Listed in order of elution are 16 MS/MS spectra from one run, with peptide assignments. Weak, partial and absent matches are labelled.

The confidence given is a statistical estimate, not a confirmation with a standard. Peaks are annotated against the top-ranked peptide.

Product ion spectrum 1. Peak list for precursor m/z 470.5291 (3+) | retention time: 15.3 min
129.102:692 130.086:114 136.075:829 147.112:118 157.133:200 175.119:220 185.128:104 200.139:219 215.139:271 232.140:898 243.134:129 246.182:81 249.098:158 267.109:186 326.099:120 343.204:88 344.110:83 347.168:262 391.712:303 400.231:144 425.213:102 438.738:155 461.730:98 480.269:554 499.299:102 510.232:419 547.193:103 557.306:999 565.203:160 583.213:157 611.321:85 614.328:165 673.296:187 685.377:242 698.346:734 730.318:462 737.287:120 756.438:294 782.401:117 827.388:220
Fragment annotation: y1 (175.119), y2 (232.140), y3 (347.168), y4 (510.232), y5 (673.296), y6 (730.318), b2 (267.109), b5 (583.213), b7 (737.287), b2-H2O (249.098), b5-H2O (565.203), imm Y (136.075)
What it could be: {"EHNN[+0.9840]SPGYYDGR": "uncertain, 60%", "EHN[+0.9840]NSPGYYDGR": "uncertain, 40%"}
The doubt is over which residue is modified.
Protein's organism: Pisum sativum

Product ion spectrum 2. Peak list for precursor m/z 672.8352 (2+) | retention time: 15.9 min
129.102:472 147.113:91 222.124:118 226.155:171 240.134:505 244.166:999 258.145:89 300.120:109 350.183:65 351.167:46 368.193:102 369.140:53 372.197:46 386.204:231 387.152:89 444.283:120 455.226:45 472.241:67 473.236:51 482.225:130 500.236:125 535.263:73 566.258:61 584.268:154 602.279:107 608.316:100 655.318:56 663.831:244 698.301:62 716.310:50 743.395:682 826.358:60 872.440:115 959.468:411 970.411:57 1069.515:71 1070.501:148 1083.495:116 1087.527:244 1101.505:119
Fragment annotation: y1 (147.113), y2 (244.166), y4 (444.283), y7 (743.395), y7^2 (372.197), y8 (872.440), y9 (959.468), y10 (1087.527), y11^2 (608.316), b2 (258.145), b3 (386.204), b4 (473.236), b5 (602.279), b10 (1101.505), y1-H2O (129.102), y2-H2O (226.155), y10-H2O (1069.515), y10-NH3 (1070.501), y10-H2O^2 (535.263), b2-H2O (240.134), b3-H2O (368.193), b4-H2O (455.226), b5-H2O (584.268), b9-H2O (970.411), b10-H2O (1083.495), prec-H2O^2 (663.831), internal PSD (300.120), internal PSDS (387.152), internal PSDSI (500.236)
What it could be: {"EKQSEPSDSIPK": "secure, 99%"}
Formula: C56H93N15O23
Calculated monoisotopic mass: 1343.6569 Da
Mass error: -0.8 ppm
Explained intensity: 88%
Protein's organism: Pisum sativum

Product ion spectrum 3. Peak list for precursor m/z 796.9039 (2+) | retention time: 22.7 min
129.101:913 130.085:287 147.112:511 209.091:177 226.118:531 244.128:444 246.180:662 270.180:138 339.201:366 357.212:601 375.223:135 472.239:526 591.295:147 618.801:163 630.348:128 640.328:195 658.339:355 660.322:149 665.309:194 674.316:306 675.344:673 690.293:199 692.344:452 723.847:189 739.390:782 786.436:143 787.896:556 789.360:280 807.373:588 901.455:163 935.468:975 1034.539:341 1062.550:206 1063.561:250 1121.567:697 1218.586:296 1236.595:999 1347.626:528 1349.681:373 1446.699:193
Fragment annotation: y1 (147.112), y2 (246.180), y3 (375.223), y5 (591.295), y6 (692.344), y7 (807.373), y8 (935.468), y9 (1034.539), y10 (1121.567), y11 (1236.595), y11^2 (618.801), y12 (1349.681), y12^2 (675.344), y13^2 (739.390), b2 (244.128), b3 (357.212), b4 (472.239), b6 (658.339), b7 (786.436), b8 (901.455), b11 (1218.586), b12 (1347.626), b12^2 (674.316), b13 (1446.699), b13^2 (723.847), y1-H2O (129.101), y1-NH3 (130.085), y7-H2O (789.360), b2-H2O (226.118), b3-H2O (339.201), b6-H2O (640.328), b12-H2O^2 (665.309), a6 (630.348), prec-H2O^2 (787.896)
What it could be: {"DKLN[+0.9840]SVKDTSEEVK": "secure, 99%"}
Formula: C66H113N17O28
Calculated monoisotopic mass: 1591.7941 Da
Mass error: -0.5 ppm
Explained intensity: 93%
Protein's organism: Pisum sativum

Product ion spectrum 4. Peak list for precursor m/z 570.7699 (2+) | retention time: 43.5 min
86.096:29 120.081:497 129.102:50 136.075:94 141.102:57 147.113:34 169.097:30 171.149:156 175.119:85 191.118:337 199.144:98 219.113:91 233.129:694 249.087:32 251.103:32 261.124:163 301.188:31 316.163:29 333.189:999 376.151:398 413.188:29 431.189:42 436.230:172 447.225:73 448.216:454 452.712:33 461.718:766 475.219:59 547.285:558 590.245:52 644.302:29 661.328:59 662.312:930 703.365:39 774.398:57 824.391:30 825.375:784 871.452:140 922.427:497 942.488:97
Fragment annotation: y1 (175.119), y3 (333.189), y4 (448.216), y5 (547.285), y6 (662.312), y7 (825.375), y7^2 (413.188), y8 (922.427), y8^2 (461.718), b2 (219.113), b3 (316.163), y4-NH3 (431.189), y6-H2O (644.302), y8-H2O^2 (452.712), a2 (191.118), internal AP-CO (141.102), internal AP (169.097), internal PY-CO (233.129), internal PY (261.124), internal PYD (376.151), internal PYDV (475.219), internal PYDVN[+0.9840] (590.245), imm F (120.081), imm Y (136.075)
What it could be: {"FAPYDVN[+0.9840]TGR": "secure, 99%"}
Formula: C51H73N13O17
Calculated monoisotopic mass: 1139.5247 Da
Mass error: +0.4 ppm
Explained intensity: 87%
Protein's organism: Pisum sativum

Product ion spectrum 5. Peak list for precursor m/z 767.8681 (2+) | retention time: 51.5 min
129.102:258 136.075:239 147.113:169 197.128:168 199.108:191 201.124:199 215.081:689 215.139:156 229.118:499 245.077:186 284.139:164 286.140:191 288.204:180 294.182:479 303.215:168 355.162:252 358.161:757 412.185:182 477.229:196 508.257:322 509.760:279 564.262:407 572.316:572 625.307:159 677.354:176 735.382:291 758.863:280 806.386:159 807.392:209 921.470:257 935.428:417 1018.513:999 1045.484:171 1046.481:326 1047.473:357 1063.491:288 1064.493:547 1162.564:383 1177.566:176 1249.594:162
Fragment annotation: y1 (147.113), y4 (477.229), y5 (564.262), y7 (806.386), y8 (935.428), y9 (1063.491), b2 (229.118), b3 (358.161), y1-H2O (129.102), y9-H2O (1045.484), a2 (201.124), y7 isotope (807.392), y9-H2O isotope (1046.481), y9 isotope (1064.493)
What it could be: {"LDEIQEEISNSEK isolated at M+1": "secure, 99%"}
Formula: C63H104N16O28
Calculated monoisotopic mass: 1532.7206 Da
Explained intensity: 38%
Protein's organism: Pisum sativum

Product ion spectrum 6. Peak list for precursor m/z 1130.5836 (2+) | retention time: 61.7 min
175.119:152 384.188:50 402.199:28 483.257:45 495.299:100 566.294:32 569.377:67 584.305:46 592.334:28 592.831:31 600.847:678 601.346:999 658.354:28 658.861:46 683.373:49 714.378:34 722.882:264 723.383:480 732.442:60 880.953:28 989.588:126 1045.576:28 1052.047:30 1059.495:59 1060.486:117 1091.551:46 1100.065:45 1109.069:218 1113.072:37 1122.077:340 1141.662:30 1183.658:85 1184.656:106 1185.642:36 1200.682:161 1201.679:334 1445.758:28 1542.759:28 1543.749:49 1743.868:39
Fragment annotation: y1 (175.119), y5 (569.377), y6 (732.442), y8 (989.588), y10 (1201.679), y12^2 (722.882), b5 (402.199), b11 (1059.495), y10-H2O (1183.658), y10-NH3 (1184.656), y10-H2O^2 (592.334), y10-NH3^2 (592.831), y13-NH3 (1542.759), b5-H2O (384.188), b6-H2O (483.257), b7-H2O (584.305), b8-H2O (683.373), prec-NH3^2 (1122.077), y13-NH3 isotope (1543.749)
What it could be: {"GTGSVVTVDQDPN[+0.9840]TRYPVVVR": "probable, 85%"}
Formula: C97H158N28O34
Calculated monoisotopic mass: 2259.1495 Da
Mass error: +1.4 ppm
Explained intensity: 38%
Protein's organism: Pisum sativum

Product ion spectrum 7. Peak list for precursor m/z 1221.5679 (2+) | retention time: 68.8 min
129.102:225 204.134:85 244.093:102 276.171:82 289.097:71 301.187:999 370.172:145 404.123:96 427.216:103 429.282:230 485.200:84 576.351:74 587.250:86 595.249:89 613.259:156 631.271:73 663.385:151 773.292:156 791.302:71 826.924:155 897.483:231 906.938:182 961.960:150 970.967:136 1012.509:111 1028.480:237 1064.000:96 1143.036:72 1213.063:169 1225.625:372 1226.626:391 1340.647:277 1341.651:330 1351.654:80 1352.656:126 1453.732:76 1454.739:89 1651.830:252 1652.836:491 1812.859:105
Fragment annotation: y2 (204.134), y3 (301.187), y4 (429.282), y5 (576.351), y6 (663.385), y8 (897.483), y9 (1012.509), y12 (1225.625), y13 (1340.647), y14 (1453.732), y16 (1651.830), y18^2 (970.967), b7 (631.271), b8 (791.302), y1-H2O (129.102), y18-H2O^2 (961.960), b5-H2O (370.172), b6-NH3 (485.200), b7-H2O (613.259), b8-H2O (773.292), prec-NH3^2 (1213.063), internal NQ[+0.9840] (244.093), internal FK (276.171), internal NQ[+0.9840]C[+57.0215] (404.123), internal PTID (427.216), y12 isotope (1226.626), y13 isotope (1341.651), y14 isotope (1454.739), y16 isotope (1652.836)
What it could be: {"GTGTANQ[+0.9840]C[+57.0215]PTIDGGVDSFSFKPGK": "uncertain, 55%", "GTGTAN[+0.9840]QC[+57.0215]PTIDGGVDSFSFKPGK": "uncertain, 45%"}
The doubt is over which residue is modified.

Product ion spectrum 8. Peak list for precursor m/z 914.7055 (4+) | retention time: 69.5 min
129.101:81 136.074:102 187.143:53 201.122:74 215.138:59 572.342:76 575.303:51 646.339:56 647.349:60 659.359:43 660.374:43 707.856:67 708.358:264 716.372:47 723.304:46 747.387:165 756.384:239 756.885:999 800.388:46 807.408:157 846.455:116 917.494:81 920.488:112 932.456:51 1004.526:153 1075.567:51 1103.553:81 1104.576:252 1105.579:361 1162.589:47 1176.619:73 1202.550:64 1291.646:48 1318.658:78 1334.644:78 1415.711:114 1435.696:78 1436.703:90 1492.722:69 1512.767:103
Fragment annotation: y5 (575.303), y6 (646.339), y7 (747.387), y8 (846.455), y9 (917.494), y10 (1004.526), y11 (1075.567), y12 (1162.589), y14 (1334.644), y15 (1435.696), y16 (1492.722), b13 (1202.550), y1-H2O (129.101), internal PPPQNI (647.349), y15 isotope (1436.703)
What it could be: {"VSAGTSDSPETAVEPPPQNISVGTN[+0.9840]GSASAVTAAEEVK": "favoured, 80%", "VSAGTSDSPETAVEPPPQNISVGTNGSASAVTAAEEVK isolated at M+1": "outside chance, 5%"}
A deamidated peptide is hard to tell from a heavier isotope of the unmodified one.
Protein's organism: Pisum sativum

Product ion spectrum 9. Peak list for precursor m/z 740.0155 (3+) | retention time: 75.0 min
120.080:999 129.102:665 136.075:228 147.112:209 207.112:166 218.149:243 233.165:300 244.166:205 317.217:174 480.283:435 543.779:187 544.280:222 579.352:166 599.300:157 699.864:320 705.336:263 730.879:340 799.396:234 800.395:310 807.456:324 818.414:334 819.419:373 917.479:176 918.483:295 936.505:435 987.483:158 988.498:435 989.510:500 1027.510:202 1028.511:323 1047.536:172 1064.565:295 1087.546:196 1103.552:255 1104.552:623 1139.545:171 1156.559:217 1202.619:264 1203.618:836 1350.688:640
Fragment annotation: y1 (147.112), y2 (218.149), y3 (317.217), y4 (480.283), y5 (579.352), y7 (807.456), y8 (936.505), y9 (1064.565), y1-H2O (129.102), y8-H2O (918.483), y9-NH3 (1047.536), imm F (120.080), imm Y (136.075)
What it could be: {"NGEQNSTTSSFQEDLVYVAK isolated at M+1": "probable, 90%"}
Formula: C94H145N25O37
Calculated monoisotopic mass: 2216.0233 Da
Explained intensity: 36%
Protein's organism: Pisum sativum

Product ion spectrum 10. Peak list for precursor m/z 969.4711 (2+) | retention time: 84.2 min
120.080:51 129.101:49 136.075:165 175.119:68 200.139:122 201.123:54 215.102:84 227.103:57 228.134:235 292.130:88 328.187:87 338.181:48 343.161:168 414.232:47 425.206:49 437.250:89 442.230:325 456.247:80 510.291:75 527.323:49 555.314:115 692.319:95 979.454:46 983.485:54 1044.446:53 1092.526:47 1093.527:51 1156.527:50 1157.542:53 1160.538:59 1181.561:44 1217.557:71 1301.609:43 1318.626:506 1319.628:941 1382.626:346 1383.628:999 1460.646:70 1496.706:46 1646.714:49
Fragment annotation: y1 (175.119), y2 (338.181), y3 (437.250), y9 (1156.527), y11 (1382.626), b2 (215.102), b3 (328.187), b4 (442.230), b5 (555.314), y8-CH4SO (979.454), y9-CH4SO (1092.526), y11-CH4SO (1318.626), b4-NH3 (425.206), a4 (414.232), internal DIN (343.161), internal DINI (456.247), imm Y (136.075), y9-CH4SO isotope (1093.527), y11-CH4SO isotope (1319.628), y11 isotope (1383.628)
What it could be: {"VDINIPELNTEM[+15.9949]DVYR isolated at M+1": "secure, 99%"}
Formula: C83H133N21O30S
Calculated monoisotopic mass: 1935.9248 Da
Explained intensity: 75%
Protein's organism: Pisum sativum

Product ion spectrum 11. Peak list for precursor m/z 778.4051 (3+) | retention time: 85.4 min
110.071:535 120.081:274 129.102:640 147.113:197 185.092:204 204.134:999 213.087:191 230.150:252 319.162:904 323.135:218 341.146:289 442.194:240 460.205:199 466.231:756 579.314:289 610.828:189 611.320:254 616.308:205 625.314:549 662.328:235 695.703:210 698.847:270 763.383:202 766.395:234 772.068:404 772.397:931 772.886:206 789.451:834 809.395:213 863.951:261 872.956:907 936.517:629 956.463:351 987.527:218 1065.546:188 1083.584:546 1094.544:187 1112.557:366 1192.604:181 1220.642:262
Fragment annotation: y1 (147.113), y2 (204.134), y3 (319.162), y4 (466.231), y5 (579.314), y7 (789.451), y8 (936.517), y9 (1083.584), y10 (1220.642), y10^2 (610.828), y15^2 (872.956), y17^2 (987.527), b4 (460.205), b10 (1112.557), b11^2 (625.314), b12^2 (698.847), y1-H2O (129.102), y15-H2O^2 (863.951), b2-H2O (213.087), b3-H2O (341.146), b4-H2O (442.194), b10-H2O (1094.544), b11-H2O^2 (616.308), b13-H2O^2 (763.383), prec-H2O^3 (772.068), prec-NH3^3 (772.397), internal TK (230.150), internal PEGQIH (662.328), imm H (110.071), imm F (120.081)
What it could be: {"ETQTKPEGQIHFFPIIFN[+0.9840]GK isolated at M+1": "probable, 85%"}
Formula: C109H162N26O31
Calculated monoisotopic mass: 2331.1899 Da
Explained intensity: 85%
Protein's organism: Pisum sativum

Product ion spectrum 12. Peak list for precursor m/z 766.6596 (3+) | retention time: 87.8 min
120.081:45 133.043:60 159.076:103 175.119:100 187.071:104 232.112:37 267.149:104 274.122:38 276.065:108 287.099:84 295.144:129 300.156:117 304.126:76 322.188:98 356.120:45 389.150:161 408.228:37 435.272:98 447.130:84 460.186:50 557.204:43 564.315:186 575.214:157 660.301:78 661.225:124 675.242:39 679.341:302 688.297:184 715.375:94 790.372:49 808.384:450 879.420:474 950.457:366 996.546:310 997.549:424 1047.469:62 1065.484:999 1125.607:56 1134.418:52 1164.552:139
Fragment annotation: y1 (175.119), y2 (322.188), y3 (435.272), y4 (564.315), y5 (679.341), y6 (808.384), y7 (879.420), y8 (950.457), y9 (1065.484), y10 (1164.552), b2 (187.071), b3 (300.156), b4 (460.186), b5 (575.214), b6 (688.297), b10 (1134.418), y6-H2O (790.372), y9-H2O (1047.469), b5-H2O (557.204), a2 (159.076), a6 (660.301), internal IC[+57.0215] (274.122), internal C[+57.0215]D (276.065), internal N[+0.9840]GN (287.099), internal IC[+57.0215]D (389.150), internal N[+0.9840]GNC[+57.0215] (447.130), imm F (120.081), imm C(cam) (133.043)
What it could be: {"GEIC[+57.0215]DIN[+0.9840]GNC[+57.0215]VDAAEDELFR": "favoured, 80%", "GEIC[+57.0215]DINGN[+0.9840]C[+57.0215]VDAAEDELFR": "outside chance, 15%"}
The doubt is over which residue is modified.

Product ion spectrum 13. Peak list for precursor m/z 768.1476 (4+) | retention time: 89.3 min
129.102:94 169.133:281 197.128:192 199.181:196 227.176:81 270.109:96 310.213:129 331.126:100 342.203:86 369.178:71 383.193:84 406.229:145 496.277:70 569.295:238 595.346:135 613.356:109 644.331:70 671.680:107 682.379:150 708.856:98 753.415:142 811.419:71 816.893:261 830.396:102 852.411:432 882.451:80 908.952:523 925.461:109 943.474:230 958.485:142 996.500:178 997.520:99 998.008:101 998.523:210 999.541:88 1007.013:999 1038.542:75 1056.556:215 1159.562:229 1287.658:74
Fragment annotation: y4 (406.229), y5 (569.295), y6 (682.379), y7 (753.415), y8 (882.451), y9 (996.500), y10 (1159.562), y11 (1287.658), y11^2 (644.331), y12^2 (708.856), y14^2 (816.893), y15^2 (852.411), y16^2 (908.952), y17^2 (958.485), y18^2 (1007.013), y18^3 (671.680), b2 (227.176), b3 (342.203), b6 (613.356), b9 (943.474), b10 (1056.556), y1-H2O (129.102), y18-H2O^2 (998.008), b5-H2O (496.277), b6-H2O (595.346), b8-H2O (811.419), b9-H2O (925.461), b10-H2O (1038.542), a2 (199.181), internal PV-CO (169.133), internal PV (197.128), internal LPV (310.213), internal SEN (331.126)
What it could be: {"ILDATVSENLPVLATDEKYNEAIYSTAK isolated at M+1": "secure, 99%"}
Formula: C136H218N32O48
Calculated monoisotopic mass: 3067.5601 Da
Explained intensity: 89%
Protein's organism: Pisum sativum

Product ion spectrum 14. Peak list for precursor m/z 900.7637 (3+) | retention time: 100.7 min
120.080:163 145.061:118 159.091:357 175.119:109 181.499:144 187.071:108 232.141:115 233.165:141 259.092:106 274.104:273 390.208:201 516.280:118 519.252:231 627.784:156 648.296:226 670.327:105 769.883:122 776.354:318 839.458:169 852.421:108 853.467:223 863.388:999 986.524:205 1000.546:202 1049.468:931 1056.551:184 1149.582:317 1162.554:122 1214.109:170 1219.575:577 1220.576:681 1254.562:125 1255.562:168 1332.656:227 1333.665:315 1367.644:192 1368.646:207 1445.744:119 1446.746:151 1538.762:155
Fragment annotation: y1 (175.119), y2 (232.141), y4 (390.208), y5 (519.252), y6 (648.296), y7 (776.354), y8 (863.388), y9 (1049.468), y10 (1162.554), y11 (1219.575), y12 (1332.656), y13 (1445.744), y19^2 (1056.551), y21^2 (1149.582), y22^2 (1214.109), b2 (145.061), b3 (274.104), b12 (1255.562), b13 (1368.646), b15 (1538.762), b15^2 (769.883), internal GE (187.071), internal EE (259.092), imm W (159.091), y11 isotope (1220.576), y12 isotope (1333.665), y13 isotope (1446.746)
What it could be: {"SGEEGETN[+0.9840]VTHLLIGIWSQEESAGR": "favoured, 80%"}

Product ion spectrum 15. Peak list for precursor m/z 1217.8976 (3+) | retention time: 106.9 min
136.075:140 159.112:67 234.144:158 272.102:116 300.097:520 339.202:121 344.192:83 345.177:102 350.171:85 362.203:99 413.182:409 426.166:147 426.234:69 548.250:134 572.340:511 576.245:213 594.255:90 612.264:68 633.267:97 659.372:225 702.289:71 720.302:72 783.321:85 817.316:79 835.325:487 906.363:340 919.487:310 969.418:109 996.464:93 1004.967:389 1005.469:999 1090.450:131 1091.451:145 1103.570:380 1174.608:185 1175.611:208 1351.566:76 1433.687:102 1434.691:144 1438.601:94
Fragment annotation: y2 (234.144), y3 (362.203), y5 (572.340), y6 (659.372), y8 (919.487), y10 (1103.570), y11 (1174.608), y14 (1433.687), b3 (350.171), b5 (612.264), b8 (969.418), y3-H2O (344.192), y3-NH3 (345.177), b5-H2O (594.255), a2 (159.112), internal PLQ (339.202), internal YFD (426.166), internal SPLQ (426.234), imm Y (136.075), y11 isotope (1175.611), y14 isotope (1434.691)
What it could be: {"SVYFDLEDIGNTTGQWDLYGSDAPSPYSPLQSK isolated at M+1": "probable, 85%"}
Formula: C164H236N38O57
Calculated monoisotopic mass: 3649.6737 Da
Explained intensity: 43%

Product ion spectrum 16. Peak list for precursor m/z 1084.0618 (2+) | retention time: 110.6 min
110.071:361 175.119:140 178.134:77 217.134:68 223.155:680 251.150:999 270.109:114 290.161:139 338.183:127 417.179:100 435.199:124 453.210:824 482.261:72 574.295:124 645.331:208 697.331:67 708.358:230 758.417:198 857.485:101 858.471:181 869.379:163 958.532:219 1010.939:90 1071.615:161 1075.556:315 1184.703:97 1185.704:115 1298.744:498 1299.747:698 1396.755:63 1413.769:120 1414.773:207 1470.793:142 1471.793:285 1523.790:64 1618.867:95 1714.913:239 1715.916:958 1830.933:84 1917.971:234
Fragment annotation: y1 (175.119), y5 (574.295), y6 (645.331), y7 (758.417), y8 (857.485), y9 (958.532), y10 (1071.615), y11 (1184.703), y12 (1298.744), y13 (1413.769), y14 (1470.793), y16 (1714.913), b2 (251.150), b3 (338.183), b4 (453.210), b6 (697.331), b8 (869.379), y13-NH3 (1396.755), b4-H2O (435.199), a2 (223.155), prec-NH3^2 (1075.556), internal DPFG (417.179), imm H (110.071), y11 isotope (1185.704), y12 isotope (1299.747), y13 isotope (1414.773)
What it could be: {"HLSDPFGN[+0.9840]NLLTVIAGNVER": "probable, 95%"}
Formula: C95H151N27O31
Calculated monoisotopic mass: 2166.1069 Da
Mass error: +1.0 ppm
Explained intensity: 72%
Protein's organism: Pisum sativum

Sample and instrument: This one is from Lathyrus oleraceus. Peptides were generated by digestion with trypsin. Recorded on Orbitrap Eclipse.